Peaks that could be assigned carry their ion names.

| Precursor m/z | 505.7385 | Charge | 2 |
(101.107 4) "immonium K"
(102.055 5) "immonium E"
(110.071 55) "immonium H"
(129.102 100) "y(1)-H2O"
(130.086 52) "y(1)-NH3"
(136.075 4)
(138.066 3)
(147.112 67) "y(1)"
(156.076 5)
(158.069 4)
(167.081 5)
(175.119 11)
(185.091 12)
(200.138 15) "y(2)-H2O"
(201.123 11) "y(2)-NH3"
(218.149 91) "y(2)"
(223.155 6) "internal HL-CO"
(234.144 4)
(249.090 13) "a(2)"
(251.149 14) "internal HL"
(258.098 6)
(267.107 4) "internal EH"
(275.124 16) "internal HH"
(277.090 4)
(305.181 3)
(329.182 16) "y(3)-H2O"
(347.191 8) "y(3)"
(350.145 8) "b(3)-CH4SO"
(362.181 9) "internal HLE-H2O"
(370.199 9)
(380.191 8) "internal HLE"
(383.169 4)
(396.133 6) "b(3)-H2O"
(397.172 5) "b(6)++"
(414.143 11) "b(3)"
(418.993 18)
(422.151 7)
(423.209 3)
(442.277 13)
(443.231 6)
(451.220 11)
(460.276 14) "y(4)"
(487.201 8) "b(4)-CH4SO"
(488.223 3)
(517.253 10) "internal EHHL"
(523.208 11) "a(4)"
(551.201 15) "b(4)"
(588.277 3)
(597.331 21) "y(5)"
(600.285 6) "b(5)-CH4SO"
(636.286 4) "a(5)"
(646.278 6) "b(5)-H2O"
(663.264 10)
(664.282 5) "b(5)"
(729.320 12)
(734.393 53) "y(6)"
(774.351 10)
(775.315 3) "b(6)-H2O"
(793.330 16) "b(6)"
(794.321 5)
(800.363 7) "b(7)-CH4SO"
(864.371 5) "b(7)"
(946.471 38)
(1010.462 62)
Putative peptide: M(+15.99)EHHLEAK 0.99
Elemental formula: C42H67N13O14S
Theoretical neutral mass: 1009.4651 Da
Precursor mass error: -2.6 ppm
Measured neutral mass: 1009.462 Da

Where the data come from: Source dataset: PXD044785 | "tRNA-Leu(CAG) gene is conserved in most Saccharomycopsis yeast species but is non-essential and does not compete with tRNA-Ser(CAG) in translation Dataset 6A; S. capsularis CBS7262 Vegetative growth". The sample material stems from Saccharomycopsis capsularis. Sample details: strain: CBS7262; material: cells; time: vegetative growth, 3 days; medium: YPD agar. For digestion, trypsin was used. Analysis was carried out on Q Exactive. Charge deconvolution was applied to those fragments whose charge was readable.